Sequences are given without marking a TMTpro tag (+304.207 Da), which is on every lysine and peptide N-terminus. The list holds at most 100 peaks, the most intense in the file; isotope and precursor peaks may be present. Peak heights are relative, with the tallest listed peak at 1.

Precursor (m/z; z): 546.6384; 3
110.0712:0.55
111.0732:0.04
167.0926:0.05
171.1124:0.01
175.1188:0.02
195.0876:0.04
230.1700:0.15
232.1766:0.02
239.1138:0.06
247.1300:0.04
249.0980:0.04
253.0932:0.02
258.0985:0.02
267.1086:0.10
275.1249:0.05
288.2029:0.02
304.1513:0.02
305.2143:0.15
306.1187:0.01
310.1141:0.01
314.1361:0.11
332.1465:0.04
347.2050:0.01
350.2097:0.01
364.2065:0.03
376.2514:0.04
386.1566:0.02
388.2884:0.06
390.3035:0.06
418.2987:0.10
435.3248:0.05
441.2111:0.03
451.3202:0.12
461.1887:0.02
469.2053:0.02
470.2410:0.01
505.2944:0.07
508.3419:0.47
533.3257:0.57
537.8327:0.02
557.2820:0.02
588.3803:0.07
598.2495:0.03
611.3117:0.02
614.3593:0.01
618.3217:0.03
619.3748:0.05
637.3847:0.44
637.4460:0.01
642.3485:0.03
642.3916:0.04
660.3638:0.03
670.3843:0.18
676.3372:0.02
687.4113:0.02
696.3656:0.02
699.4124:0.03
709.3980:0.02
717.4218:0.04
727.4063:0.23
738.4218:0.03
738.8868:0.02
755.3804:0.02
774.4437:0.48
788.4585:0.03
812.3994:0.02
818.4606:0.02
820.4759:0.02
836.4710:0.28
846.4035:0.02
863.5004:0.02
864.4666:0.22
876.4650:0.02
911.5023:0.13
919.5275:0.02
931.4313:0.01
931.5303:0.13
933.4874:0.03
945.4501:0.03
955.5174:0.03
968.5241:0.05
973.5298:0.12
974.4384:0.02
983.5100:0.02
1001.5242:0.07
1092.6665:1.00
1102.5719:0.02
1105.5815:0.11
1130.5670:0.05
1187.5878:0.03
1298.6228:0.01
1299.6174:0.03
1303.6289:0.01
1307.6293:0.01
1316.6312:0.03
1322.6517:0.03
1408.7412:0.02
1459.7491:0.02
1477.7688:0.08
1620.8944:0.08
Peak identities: Imm-H (110.0712) | Imm-H 13C (111.0732) | HG-CO internal (167.0926) | HG internal (195.0876) | HE-CO internal (239.1138) | HH-CO internal (247.1300) | HE-H2O internal (249.0980) | DH internal (253.0932) | HE internal (267.1086) | HH internal (275.1249) | intact tag (305.2143) | DHG internal (310.1141) | HGH internal (332.1465) | b4²⁺ (364.2065) | a1 (390.3035) | b1 (418.2987) | y1 (451.3202) | GHHE internal (461.1887) | HGHH internal (469.2053) | y2 (508.3419) | b2 (533.3257) | y3-H2O (619.3748) | y3 (637.3847) | a3 (642.3916) | b3 (670.3843) | a4 (699.4124) | b4-H2O (709.3980) | b4 (727.4063) | y4 (774.4437) | a5 (836.4710) | b5 (864.4666) | y5 (911.5023) | y6 (968.5241) | a6 (973.5298) | b6-H2O (983.5100) | b6 (1001.5242) | a7 (1102.5719) | y7 (1105.5815) | b7 (1130.5670) | b8 (1187.5878)
Shortlist: {"IDHGHHEGK": "99%"}
Formula: C59[13C]14H114N18[15N]4O20 | Monoisotopic mass: 1636.8931 Da | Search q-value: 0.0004 | Residues whose order the peaks leave open: none

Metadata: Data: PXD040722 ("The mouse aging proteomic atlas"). Taxon: Mus musculus. Sample details: strain: C57BL/6J; genotype: wild type; mixed in run: ages 6, 15, 24 and 30 months. Digested with trypsin. Which instrument? Orbitrap Fusion Lumos.